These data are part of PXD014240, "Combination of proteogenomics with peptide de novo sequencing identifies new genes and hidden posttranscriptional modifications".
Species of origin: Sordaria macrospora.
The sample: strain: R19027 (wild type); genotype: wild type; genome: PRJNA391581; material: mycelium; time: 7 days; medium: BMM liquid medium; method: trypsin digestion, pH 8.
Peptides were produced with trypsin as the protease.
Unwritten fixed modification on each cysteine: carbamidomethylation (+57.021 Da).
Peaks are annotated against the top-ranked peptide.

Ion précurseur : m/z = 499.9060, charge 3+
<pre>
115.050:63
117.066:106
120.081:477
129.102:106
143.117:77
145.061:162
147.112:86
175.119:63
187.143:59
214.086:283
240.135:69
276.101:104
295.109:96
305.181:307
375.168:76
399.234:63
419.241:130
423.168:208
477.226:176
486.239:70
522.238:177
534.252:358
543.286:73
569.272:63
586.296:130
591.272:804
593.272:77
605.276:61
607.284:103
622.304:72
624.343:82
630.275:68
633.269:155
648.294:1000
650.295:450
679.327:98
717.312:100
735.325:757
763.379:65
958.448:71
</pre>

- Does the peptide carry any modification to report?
  Yep: oxidation on M2.

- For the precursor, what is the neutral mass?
  The value is 1496.696 Da, the product of (m/z − 1.00728) and 3.

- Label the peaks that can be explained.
  147.112 -> y1 +K; 305.181 -> y3 +GT; 477.226 -> y5 +GD; 534.252 -> y6 +G; 591.272 -> y7 +G; 648.294 -> y8 +G; 735.325 -> y9 +S; 295.109 -> b2 +FM[+15.9949]; 423.168 -> b3 +Q; 522.238 -> b4 +V; 593.272 -> b5 +A; 650.295 -> b6 +G; 763.379 -> b7 +L; 129.102 -> y1-H2O; 717.312 -> y9-H2O; 958.448 -> y12-H2O; 586.296 -> b6-CH4SO; 633.269 -> b6-NH3; 622.304 -> a6; 115.050 -> internal GG; 117.066 -> internal SG-CO; 145.061 -> internal SG; 276.101 -> internal M[+15.9949]Q; 375.168 -> internal M[+15.9949]QV; 120.081 -> immonium F

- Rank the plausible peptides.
  1. FM[+15.9949]QVAGLSGGGGDGTK	99%